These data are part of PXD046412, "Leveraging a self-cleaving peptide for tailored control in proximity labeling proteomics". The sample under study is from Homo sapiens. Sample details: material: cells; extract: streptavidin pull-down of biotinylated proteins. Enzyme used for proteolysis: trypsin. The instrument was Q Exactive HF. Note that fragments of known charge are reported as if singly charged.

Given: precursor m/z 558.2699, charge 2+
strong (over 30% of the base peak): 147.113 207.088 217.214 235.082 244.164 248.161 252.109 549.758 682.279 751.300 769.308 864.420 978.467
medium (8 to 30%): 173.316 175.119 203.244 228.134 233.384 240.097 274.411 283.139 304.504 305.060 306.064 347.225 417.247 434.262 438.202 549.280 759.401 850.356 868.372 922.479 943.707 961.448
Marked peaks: 147.11 (y1) | 235.08 (b2-NH3) | 248.16 (y2) | 252.11 (b2) | 347.23 (y3) | 434.26 (y4) | 438.20 (b4) | 549.28 (y5) | 549.76 (prec-NH3++) | 682.28 (b6) | 751.30 (b7-H2O) | 759.40 (y7-H2O) | 769.31 (b7) | 850.36 (b8-H2O) | 864.42 (y8) | 868.37 (b8) | 961.45 (y9-NH3) | 978.47 (y9)
Possible sequences:
1. HNSVEDSVTK | secure
Chemical formula: C45H74N14O19
Monoisotopic mass: 1114.5255 Da
Error: -0.2 ppm
Share of listed intensity explained: 62%
Bonds covered: 8 of 9
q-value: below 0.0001
Protein: Cyclin-T1 (CCNT1, O60563)
Organism: Homo sapiens